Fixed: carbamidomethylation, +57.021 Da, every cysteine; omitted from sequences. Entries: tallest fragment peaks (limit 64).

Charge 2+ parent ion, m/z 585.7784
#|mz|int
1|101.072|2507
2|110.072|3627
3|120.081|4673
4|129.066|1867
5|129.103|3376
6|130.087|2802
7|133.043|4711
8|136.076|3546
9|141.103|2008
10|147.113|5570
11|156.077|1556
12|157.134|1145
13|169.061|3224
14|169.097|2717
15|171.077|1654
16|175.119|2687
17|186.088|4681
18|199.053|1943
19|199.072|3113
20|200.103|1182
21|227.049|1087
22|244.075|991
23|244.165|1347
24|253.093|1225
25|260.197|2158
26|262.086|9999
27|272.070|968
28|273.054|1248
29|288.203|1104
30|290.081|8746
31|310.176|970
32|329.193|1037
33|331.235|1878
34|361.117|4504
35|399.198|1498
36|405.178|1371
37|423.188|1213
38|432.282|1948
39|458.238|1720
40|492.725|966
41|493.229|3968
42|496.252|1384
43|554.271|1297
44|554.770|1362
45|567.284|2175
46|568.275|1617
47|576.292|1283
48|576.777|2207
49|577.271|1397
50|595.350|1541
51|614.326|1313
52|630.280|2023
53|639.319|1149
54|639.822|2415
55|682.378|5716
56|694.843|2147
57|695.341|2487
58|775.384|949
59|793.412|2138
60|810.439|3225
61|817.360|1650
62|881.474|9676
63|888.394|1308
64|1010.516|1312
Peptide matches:
1. CEAQSYTAIK, 0.99
Elemental formula: C49H79N13O18S | Theoretical neutral mass: 1169.5387 Da | Mass error: +3.0 ppm | Bonds covered: 9 of 9 | From protein: Titin (TTN, Q8WZ42) | Residues: 29033-29042 | Neutral mass: 1169.542 Da | Order not shown by the fragments: none
Fragment ions: 147.113 -> y_1, 260.197 -> y_2, 331.235 -> y_3, 432.282 -> y_4, 595.350 -> y_5, 682.378 -> y_6, 810.439 -> y_7, 881.474 -> y_8, 1010.516 -> y_9, 290.081 -> b_2, 361.117 -> b_3, 129.103 -> y_1-H2O, 130.087 -> y_1-NH3, 793.412 -> y_7-NH3, 272.070 -> b_2-H2O, 133.043 -> a_1, 262.086 -> a_2, 576.777 -> prec-H2O++, 200.103 -> int(AQ), 423.188 -> int(SYTA), 101.072 -> immonium Q, 136.076 -> immonium Y

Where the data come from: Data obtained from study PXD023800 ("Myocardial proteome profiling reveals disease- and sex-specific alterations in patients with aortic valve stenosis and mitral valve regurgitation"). Species of origin: Homo sapiens. Sample conditions: run type: pooled QC; method: Q Exactive HF-X, label-free data-dependent acquisition, unfractionated. Proteins were proteolysed with trypsin. The peptide ions were fragmented by HCD.